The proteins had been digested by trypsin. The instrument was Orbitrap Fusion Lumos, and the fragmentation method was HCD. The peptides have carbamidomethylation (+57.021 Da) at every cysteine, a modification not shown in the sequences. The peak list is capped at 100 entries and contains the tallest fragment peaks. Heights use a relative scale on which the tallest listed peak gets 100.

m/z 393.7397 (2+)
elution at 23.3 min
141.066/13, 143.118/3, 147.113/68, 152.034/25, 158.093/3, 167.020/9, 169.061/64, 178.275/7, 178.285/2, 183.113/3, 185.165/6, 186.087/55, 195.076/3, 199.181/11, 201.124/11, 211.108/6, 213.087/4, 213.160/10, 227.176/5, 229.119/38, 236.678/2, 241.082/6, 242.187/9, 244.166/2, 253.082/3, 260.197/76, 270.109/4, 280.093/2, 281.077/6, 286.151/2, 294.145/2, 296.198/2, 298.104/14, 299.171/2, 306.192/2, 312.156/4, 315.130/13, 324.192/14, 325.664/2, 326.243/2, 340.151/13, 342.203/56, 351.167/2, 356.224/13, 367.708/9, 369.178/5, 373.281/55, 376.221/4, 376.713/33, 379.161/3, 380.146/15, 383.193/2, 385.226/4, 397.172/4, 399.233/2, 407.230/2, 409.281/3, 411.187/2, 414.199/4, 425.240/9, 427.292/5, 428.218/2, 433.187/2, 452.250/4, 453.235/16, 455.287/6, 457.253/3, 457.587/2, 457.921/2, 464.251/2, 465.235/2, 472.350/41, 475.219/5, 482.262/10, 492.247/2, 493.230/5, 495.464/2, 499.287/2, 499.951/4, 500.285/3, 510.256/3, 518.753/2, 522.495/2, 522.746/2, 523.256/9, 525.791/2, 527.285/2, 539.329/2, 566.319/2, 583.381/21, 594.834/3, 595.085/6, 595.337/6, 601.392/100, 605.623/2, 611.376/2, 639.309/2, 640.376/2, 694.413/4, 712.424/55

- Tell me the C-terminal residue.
  Lysine [K].

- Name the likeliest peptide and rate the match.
  GQEVLIK
Match confidence: 0.98

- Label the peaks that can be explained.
  y1 at 147.113; y2 at 260.197; y3 at 373.281; y4 at 472.350; y4²⁺ at 236.678; y5 at 601.392; b2 at 186.087; b3 at 315.130; b4 at 414.199; b5 at 527.285; y2-H2O at 242.187; y5-H2O at 583.381; y6-NH3 at 712.424; y6-H2O²⁺ at 356.224; b2-NH3 at 169.061; b3-NH3 at 298.104; b4-NH3 at 397.172; b5-NH3 at 510.256; a2 at 158.093; a5 at 499.287; precursor-NH3²⁺ at 385.226; internal VL-CO at 185.165; internal LI-CO at 199.181; internal EV-CO at 201.124; internal EV-H2O at 211.108; internal VL at 213.160; internal LI at 227.176; internal EV at 229.119; internal EVL-H2O at 324.192; internal VLI at 326.243; internal EVL at 342.203; internal EVLI at 455.287

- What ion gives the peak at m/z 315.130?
  m/z 315.130 represents b3, namely the first 3 residues (GQE), charge 1+.

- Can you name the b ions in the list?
  b2, b3, b4 and b5.